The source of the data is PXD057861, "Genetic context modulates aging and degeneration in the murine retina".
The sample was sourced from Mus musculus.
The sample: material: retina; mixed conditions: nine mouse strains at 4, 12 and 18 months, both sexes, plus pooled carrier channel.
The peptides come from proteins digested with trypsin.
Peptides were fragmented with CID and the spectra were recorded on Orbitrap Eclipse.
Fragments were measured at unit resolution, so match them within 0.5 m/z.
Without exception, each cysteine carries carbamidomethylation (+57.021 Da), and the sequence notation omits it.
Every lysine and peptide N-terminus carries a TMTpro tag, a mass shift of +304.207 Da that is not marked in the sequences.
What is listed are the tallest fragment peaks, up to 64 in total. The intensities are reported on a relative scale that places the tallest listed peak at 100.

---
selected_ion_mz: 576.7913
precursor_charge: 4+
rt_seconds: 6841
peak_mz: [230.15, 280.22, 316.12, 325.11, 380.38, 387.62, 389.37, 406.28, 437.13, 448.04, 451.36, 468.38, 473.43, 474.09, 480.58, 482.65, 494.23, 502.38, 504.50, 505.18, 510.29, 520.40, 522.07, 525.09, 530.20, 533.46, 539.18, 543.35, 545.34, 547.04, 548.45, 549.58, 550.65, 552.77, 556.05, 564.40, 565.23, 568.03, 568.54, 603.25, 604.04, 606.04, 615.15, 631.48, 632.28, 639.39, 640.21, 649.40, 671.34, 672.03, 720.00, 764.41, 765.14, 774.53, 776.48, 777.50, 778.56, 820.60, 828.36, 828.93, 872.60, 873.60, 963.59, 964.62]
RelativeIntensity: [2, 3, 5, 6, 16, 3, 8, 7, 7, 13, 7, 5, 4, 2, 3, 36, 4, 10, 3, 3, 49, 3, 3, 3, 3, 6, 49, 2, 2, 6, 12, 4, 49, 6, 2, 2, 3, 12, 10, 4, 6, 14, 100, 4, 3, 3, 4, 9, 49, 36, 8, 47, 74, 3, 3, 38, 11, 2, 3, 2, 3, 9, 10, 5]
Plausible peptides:
  GWTQWIEGDELHLEMR (prob. 0.90)
Modified residues: only the fixed ones
Molecular formula: C97[13C]7H155N25[15N]2O30S
Error: +1.4 ppm
Matched intensity: 50%
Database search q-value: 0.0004
Precursor neutral mass: 2303.136 Da
Order not fixed by the main ion series: G1-T3, G8-R16
Ion assignments: y10^2+ 615.15; y11^2+ 671.34; y9^2+ 550.65; y12^3+ 510.29; y12^2+ 764.41; b4 777.50; y10-H2O^2+ 606.04; y11^3+ 448.04; y4 or b2 548.45; b4 iso1 778.56; b5 963.59; b3 649.40; b4^2+ 389.37; b5 iso1 964.62; a2 520.40